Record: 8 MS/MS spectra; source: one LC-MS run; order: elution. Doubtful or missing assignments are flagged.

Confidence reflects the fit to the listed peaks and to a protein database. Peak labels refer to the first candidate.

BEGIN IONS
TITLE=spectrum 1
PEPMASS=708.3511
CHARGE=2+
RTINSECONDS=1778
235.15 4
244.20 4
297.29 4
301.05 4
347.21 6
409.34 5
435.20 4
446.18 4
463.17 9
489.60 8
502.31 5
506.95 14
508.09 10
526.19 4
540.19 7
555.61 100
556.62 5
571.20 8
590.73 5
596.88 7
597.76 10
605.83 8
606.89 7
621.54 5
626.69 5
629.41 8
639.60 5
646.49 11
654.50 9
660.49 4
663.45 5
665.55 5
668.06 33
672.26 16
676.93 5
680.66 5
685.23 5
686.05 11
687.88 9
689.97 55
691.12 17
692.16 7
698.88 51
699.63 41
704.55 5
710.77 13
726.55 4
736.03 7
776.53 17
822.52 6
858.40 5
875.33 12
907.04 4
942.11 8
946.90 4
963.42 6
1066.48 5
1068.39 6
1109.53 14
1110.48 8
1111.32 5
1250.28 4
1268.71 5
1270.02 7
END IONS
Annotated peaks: y3 = 347.21, y7 = 776.53, y8 = 875.33, y9(2+) = 506.95, y10 = 1109.53, y10(2+) = 555.61, y11(2+) = 605.83, b5 = 540.19, b10 = 1068.39, b12 = 1268.71, y5-17 = 502.31, y6-18 = 629.41, y8-17 = 858.40, precursor-18(2+) = 698.88, precursor-17(2+) = 699.63, y10 iso1 = 1110.48
Proposed peptides:
1. GFTPHVEQGDTVK via the M+1 peak (very strong, 99%)

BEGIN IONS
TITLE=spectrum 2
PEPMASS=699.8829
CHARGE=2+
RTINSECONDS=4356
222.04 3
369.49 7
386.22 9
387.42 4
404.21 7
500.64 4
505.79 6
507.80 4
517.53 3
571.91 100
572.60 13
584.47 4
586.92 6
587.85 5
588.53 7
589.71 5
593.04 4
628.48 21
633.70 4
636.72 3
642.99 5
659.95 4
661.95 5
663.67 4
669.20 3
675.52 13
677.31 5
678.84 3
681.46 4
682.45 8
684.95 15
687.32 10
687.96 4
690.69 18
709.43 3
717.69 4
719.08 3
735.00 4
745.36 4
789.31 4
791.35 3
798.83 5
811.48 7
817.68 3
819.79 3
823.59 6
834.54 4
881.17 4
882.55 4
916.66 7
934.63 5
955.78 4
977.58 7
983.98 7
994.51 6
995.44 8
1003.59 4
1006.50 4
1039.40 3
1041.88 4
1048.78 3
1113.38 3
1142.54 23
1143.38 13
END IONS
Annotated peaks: y3 = 404.21, y10 = 1142.54, y10(2+) = 571.91, y11(2+) = 628.48, b7 = 709.43, b10 = 994.51, y3-18 = 386.22, b10-17 = 977.58, precursor-18(2+) = 690.69, y10 iso1 = 1143.38
Proposed peptides:
1. AALPENITAIEQK via the M+1 peak (very strong, 99%)

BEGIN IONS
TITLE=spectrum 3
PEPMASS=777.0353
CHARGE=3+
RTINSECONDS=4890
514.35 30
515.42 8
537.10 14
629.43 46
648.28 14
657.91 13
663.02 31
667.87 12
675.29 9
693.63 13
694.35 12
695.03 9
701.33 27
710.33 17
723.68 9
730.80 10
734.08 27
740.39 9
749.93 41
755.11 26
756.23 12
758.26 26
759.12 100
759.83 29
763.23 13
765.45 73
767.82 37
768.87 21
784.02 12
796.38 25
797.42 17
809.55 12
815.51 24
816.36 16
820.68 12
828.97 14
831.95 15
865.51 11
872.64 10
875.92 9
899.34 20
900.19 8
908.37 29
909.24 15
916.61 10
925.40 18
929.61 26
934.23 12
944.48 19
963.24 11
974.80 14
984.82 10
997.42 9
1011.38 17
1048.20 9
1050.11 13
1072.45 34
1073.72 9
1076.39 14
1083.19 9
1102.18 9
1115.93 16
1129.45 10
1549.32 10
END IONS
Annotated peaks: y4 = 514.35, y7 = 815.51, y8 = 944.48, y9 = 1072.45, y9(2+) = 537.10, y14(2+) = 872.64, y15(2+) = 929.61, y16(3+) = 663.02, y17(3+) = 701.33, b11(2+) = 693.63, b18-18(2+) = 1083.19, y5 or b10(2+) = 629.43, b12(2+) or y12(2+) = 758.26, y4 iso1 = 515.42, y7 iso1 = 816.36
Proposed peptides:
1. EVDKNLDEWQKESVN(+0.98)GFYK (strong, 90%)

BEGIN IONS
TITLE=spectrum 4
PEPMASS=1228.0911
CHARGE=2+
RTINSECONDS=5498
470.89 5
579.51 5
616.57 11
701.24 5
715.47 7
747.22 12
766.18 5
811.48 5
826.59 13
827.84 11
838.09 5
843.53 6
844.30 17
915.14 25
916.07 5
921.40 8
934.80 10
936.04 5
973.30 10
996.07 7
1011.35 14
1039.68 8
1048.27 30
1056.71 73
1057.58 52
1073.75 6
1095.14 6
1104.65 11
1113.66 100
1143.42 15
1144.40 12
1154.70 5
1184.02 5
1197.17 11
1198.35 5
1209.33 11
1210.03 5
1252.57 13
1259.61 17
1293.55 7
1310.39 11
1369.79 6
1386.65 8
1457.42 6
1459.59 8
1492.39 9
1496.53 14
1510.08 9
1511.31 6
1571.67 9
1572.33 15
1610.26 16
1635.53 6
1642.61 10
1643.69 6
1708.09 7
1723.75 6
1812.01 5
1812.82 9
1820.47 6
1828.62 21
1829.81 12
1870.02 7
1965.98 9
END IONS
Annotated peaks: y6 = 715.47, y7 = 844.30, y10 = 1143.42, y12 = 1386.65, y13 = 1457.42, y14 = 1572.33, y17(2+) = 973.30, y19(2+) = 1056.71, y20(2+) = 1113.66, b7 = 811.48, y16-17 = 1812.82, y19-18(2+) = 1048.27, y20-18(2+) = 1104.65, b12-18 = 1293.55, y10 iso1 = 1144.40
Proposed peptides:
1. VEIPADWAN(+0.98)AQDEAVEVKDEPK via the M+1 peak (moderate, 70%)
2. VEIPADWANAQDEAVEVKDEPK via the M+2 peak (very weak, 15%)

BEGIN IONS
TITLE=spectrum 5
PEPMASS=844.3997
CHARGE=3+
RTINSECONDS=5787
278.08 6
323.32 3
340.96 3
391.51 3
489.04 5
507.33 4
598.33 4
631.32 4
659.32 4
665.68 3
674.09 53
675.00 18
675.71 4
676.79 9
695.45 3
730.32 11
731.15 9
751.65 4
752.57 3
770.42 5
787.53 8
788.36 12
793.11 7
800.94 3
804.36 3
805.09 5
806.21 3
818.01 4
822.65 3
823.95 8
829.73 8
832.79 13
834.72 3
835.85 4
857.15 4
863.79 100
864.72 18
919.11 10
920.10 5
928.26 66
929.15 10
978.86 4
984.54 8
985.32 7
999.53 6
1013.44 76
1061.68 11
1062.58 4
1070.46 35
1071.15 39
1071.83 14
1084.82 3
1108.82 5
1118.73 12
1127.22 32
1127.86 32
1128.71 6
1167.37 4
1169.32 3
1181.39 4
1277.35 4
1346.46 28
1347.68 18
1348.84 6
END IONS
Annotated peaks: y5 = 598.33, y6 = 695.45, y7 = 832.79, y14(2+) = 863.79, y15(2+) = 928.26, y16(2+) = 984.54, y17(2+) = 1013.44, y18(2+) = 1070.46, y19(2+) = 1127.22, b2 = 278.08, b11 = 1277.35, y18-18(2+) = 1061.68, b6-17 = 659.32, b7-18 = 787.53, b7-17 = 788.36
Proposed peptides:
1. YNLDGLEPMEDYEEHPPKVVR via the M+1 peak (very strong, 98%)

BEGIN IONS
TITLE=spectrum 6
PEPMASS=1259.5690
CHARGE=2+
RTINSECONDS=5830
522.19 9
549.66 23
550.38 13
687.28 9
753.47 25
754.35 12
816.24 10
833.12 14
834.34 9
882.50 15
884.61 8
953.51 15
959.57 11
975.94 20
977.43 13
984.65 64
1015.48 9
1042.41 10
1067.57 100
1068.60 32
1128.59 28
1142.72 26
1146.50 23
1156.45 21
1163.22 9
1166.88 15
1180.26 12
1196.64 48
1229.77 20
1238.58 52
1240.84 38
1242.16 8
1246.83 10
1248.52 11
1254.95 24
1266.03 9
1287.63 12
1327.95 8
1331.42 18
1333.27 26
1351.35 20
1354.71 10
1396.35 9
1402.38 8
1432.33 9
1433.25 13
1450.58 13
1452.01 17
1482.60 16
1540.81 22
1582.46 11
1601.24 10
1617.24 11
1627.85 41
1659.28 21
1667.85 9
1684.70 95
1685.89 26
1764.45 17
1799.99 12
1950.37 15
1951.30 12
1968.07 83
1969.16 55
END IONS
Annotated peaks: y7 = 753.47, y8 = 882.50, y9 = 953.51, y10 = 1067.57, y11 = 1166.88, y13 = 1354.71, y14 = 1540.81, y15 = 1627.85, y16 = 1684.70, y17 = 1799.99, y19 = 1968.07, y19(2+) = 984.65, b5 = 550.38, b10 = 977.43, b14 = 1450.58, y16-17 = 1667.85, b10-18 = 959.57, y7 iso1 = 754.35, y10 iso1 = 1068.60, y16 iso1 = 1685.89, y19 iso1 = 1969.16
Proposed peptides:
1. IGTYDPADGSWTSVNAEGFSGTER via the M+1 peak (very strong, 99%)

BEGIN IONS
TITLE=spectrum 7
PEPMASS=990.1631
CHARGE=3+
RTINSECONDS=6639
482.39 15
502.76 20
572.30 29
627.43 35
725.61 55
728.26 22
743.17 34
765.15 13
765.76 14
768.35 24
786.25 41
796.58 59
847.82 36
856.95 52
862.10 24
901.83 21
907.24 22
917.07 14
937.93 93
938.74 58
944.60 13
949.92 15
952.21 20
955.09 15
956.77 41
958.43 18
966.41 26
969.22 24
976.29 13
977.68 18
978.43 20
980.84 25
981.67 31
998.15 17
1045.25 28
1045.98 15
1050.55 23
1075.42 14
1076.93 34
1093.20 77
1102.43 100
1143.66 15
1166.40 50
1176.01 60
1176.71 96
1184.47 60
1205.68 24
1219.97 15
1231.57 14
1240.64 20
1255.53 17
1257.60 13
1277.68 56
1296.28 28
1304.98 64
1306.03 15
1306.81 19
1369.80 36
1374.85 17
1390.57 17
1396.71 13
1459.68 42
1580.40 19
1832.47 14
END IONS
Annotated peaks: y8 = 958.43, y15(2+) = 856.95, y19(2+) = 1102.43, y20(2+) = 1176.01, y21(2+) = 1240.64, y22(2+) = 1304.98, y23(2+) = 1369.80, y24(3+) = 956.77, b6 = 765.15, b16(2+) = 949.92, y22-18(2+) = 1296.28, b9-18 = 1075.42, y13(2+) or b12(2+) = 743.17
Proposed peptides:
1. TEEEEFNTIYN(+0.98)LNVVTIPTNKPM(+15.99)VR (very weak, 35%)
2. TEEEEFNTIYNLN(+0.98)VVTIPTNKPM(+15.99)VR (very weak, 35%)
3. TEEEEFNTIYNLNVVTIPTN(+0.98)KPM(+15.99)VR (very weak, 10%)
4. TEEEEFN(+0.98)TIYNLNVVTIPTNKPM(+15.99)VR (very weak, 10%)

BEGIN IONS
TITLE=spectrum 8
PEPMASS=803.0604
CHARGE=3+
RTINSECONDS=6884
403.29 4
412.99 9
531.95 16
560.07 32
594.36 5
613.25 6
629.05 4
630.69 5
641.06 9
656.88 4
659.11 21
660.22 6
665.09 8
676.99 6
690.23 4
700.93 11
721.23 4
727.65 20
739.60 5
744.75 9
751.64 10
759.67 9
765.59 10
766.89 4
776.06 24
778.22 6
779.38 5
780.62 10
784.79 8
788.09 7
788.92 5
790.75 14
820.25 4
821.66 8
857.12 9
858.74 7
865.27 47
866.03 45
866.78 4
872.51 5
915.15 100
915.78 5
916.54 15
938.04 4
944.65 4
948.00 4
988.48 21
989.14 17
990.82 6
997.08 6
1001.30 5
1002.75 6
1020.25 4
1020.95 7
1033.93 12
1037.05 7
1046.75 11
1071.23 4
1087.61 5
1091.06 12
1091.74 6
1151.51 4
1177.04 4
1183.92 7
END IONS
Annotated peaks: y4 = 403.29, y13(2+) = 700.93, y14(2+) = 765.59, y16(2+) = 865.27, y17(2+) = 915.15, b4-18 = 412.99, b5-18 = 560.07, y18(2+) or b9-18 = 988.48
Proposed peptides:
1. EGEDFVEAETVEEANKLLAQGK via the M+1 peak (moderate, 80%)
2. EGEDFVEAETVEEAN(+0.98)KLLAQGK (very weak, 5%)

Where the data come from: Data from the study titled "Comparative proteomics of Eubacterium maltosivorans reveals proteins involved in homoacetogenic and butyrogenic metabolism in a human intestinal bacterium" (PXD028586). Taxonomy: Eubacterium maltosivorans. Sample conditions: material: cells; time: late exponential phase. Peptides were generated by digestion with trypsin. The instrument in this experiment was LTQ Orbitrap; ions were fragmented by CID. MS2 resolution: low (0.5 m/z tolerance).